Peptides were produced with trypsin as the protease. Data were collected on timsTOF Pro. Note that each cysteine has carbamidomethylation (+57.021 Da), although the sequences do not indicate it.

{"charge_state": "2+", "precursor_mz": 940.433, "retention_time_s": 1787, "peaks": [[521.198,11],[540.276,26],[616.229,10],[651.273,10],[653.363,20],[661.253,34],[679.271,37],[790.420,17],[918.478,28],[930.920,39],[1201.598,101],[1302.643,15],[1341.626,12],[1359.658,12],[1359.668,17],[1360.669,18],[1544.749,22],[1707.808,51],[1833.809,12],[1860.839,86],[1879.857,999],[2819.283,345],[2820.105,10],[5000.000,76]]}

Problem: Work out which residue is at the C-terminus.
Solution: Arginine [R].

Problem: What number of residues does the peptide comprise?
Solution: 17 amino acid residues.

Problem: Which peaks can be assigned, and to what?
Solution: 540.276 -> y(4), 653.363 -> y(5) +L, 790.420 -> y(6) +H, 918.478 -> y(7) +Q, 1201.598 -> y(10) +PAD, 1302.643 -> y(11) +T, 1359.668 -> y(12) +G, 1544.749 -> y(14) +GQ, 1707.808 -> y(15) +Y, 521.198 -> b(5), 679.271 -> b(7) +GT, 661.253 -> b(7)-H2O, 651.273 -> a(7), 1879.857 -> precursor, 1360.669 -> y(12) M+1

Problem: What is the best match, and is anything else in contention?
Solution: GDYGQGTPADQHLYTTR - secure, 99%

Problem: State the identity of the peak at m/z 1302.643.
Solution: The signal at m/z 1302.643 is annotated y(11): the last 11 residues (TPADQHLYTTR), charge 1+.

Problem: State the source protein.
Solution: MICOS complex subunit (OXD698_LOCUS22688, A0A819FZF1, Adineta steineri), residues 653 to 669; number of other genes with the same peptide: 3.